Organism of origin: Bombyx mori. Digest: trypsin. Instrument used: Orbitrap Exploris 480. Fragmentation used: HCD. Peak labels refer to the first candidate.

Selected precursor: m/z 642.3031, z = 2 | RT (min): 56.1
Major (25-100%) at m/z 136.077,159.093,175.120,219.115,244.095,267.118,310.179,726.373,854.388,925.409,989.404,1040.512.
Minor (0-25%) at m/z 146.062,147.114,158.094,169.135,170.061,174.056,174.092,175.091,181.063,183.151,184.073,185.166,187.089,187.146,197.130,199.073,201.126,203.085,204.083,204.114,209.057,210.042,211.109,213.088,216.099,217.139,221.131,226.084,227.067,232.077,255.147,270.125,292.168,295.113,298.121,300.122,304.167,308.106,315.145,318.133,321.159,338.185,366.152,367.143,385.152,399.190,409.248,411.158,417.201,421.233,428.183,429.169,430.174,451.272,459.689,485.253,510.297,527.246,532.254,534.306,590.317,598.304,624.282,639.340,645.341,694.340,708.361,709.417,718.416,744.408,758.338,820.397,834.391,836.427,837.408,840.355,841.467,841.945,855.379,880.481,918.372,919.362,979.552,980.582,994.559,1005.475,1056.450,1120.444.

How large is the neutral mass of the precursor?
Take the m/z, subtract 1.00728, multiply what remains by 2, and you get 1282.592 Da.

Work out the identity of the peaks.
y1 147.114; y2 310.179; y3 409.248; y4 510.297; y5 639.340; y6 726.373; y8 1040.512; b2 244.095; b3 430.174; y2-H2O 292.168; y6-H2O 708.361; y7-H2O 836.427; y7-NH3 837.408; b2-H2O 226.084; b2-NH3 227.067; a2 216.099; int. SET-H2O 300.122; int. SET 318.133; int. SETV 417.201; imm. Y 136.077; imm. W 159.093

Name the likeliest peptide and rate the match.
DQWQSETVYK
Conf.: confident